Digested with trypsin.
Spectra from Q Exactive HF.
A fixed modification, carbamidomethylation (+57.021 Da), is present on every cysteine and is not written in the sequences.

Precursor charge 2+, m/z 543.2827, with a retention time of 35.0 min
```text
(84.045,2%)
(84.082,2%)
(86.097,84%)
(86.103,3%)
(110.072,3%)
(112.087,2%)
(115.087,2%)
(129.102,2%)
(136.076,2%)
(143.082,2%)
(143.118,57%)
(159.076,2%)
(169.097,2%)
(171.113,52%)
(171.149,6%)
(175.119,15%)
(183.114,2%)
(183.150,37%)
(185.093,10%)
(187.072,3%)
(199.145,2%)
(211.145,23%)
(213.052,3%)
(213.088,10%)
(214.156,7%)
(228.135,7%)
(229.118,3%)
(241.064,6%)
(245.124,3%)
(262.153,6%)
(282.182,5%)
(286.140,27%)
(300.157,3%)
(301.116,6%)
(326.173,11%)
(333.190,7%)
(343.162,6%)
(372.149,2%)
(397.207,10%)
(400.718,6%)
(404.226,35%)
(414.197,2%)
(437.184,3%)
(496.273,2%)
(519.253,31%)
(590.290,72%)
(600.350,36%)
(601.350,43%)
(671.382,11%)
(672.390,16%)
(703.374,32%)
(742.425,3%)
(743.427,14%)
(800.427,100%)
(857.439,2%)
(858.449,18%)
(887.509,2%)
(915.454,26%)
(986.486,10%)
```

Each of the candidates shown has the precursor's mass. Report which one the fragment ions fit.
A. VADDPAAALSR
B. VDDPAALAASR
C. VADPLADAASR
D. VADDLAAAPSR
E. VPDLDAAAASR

Option C.

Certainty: 0.99
Ions assigned:
y1 175.119
y2 262.153
y3 333.190
y4 404.226
y5 519.253
y6 590.290
y7 703.374
y8 800.427
y8^2+ 400.718
y9 915.454
y10 986.486
b2 171.113
b3 286.140
b5 496.273
y2-NH3 245.124
a2 143.118
int. AA-CO 115.087
int. AA 143.082
int. AS 159.076
int. PL-CO 183.150
int. DP-CO 185.093
int. AD 187.072
int. PL 211.145
int. DP 213.088
int. PLA 282.182
int. LAD 300.157
int. DPL 326.173
int. ADPL 397.207
L/I immonium 86.097
R-NH3 immonium 112.087